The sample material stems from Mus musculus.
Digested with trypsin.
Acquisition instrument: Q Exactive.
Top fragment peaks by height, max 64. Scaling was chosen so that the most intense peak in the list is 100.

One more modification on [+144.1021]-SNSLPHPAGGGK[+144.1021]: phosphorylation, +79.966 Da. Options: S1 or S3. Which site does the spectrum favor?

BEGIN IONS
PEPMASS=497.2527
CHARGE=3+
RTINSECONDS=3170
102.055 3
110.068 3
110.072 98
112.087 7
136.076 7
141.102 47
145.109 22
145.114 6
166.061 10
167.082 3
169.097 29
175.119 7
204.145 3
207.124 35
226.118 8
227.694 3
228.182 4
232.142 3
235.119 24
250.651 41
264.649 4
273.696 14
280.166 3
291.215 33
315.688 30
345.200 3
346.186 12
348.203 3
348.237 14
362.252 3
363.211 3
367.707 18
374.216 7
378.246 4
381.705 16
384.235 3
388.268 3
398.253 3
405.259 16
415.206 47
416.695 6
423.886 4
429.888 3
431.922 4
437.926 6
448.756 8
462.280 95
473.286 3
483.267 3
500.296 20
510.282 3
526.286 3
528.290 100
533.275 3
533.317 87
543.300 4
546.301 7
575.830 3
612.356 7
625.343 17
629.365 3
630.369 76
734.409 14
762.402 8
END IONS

What is seen for b1 at 232.142 and b2 at 346.186 fits S3 and does not fit S1. The peptide is [+144.1021]-SNS[+79.9663]LPHPAGGGK[+144.1021]; the site is S3.

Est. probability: 99%
Peak labels: immonium H = 110.072; int(PA-CO) = 141.102; tag ion = 145.109; int(PA) = 169.097; a1 = 204.145; int(PH-CO) = 207.124; int(PAG) = 226.118; b1 = 232.142; int(PH) = 235.119; y1 = 291.215; y6 2+ = 315.688; b2 = 346.186; int(LPH) = 348.203; y2 = 348.237; b6-H3PO4 2+ = 381.705; y3 = 405.259; b3-H3PO4 = 415.206; y4 = 462.280; b4-H3PO4 = 528.290; y5 = 533.317; b5-H3PO4 = 625.343; y6 = 630.369; b6-H3PO4 = 762.402